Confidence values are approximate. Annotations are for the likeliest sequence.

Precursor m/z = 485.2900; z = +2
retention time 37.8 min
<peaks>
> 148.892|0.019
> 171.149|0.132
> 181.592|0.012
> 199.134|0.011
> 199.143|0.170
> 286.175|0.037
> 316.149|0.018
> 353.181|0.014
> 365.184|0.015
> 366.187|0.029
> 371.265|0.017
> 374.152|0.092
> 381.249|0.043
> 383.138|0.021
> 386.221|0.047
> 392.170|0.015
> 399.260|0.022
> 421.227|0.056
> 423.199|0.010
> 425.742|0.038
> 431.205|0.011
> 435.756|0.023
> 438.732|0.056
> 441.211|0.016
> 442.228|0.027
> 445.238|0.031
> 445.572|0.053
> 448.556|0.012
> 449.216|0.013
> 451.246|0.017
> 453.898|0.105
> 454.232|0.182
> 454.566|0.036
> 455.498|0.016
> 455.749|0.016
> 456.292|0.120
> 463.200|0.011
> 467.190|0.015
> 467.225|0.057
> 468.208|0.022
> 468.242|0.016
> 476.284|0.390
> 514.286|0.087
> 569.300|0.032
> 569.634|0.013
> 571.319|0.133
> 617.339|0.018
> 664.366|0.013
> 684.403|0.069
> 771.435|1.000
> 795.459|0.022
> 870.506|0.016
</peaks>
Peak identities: y7+ = 771.44, parent-H2O++ = 476.28, b2+ = 199.14, y5+ = 571.32, a2+ = 171.15, y4+ = 456.29, b5+ = 514.29, y6+ = 684.40, y7++ = 386.22, b4-H2O+ = 381.25, b3+ = 286.18, y8++ = 435.76, b4+ = 399.26, b8+ = 795.46, int(SLD) = 316.15, a4+ = 371.27, y8+ = 870.51, b7-H2O+ = 664.37
Proposed peptides: {"VVSLDPAIR": 0.99}
Modifications: none | Chemical formula: C43H76N12O13 | Mass error: -0.0 ppm | Matched intensity: 68% | Source protein: Roadblock/LAMTOR2 domain-containing protein (NVIE_016030, A0A060HKV5) | Protein positions: 14-22 | Stretches of unproven order: P6-I8

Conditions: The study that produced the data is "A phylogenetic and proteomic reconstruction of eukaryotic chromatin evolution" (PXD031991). Nuclei isolation, acid (HCl or H2SO4) histone extraction, TCA precipitation; propionic anhydride derivatization, trypsin digestion, phenyl isocyanate derivatization; EASY-nLC 1000, 50 cm C18, 90 min gradient, Orbitrap Fusion Lumos, positive DDA with CID and HCD. The sample: organism: Acanthamoeba castellanii; extract: acid-extracted histones. Enzymatic digestion was performed using trypsin. For these measurements the instrument was Orbitrap Fusion Lumos and fragmentation was done by CID.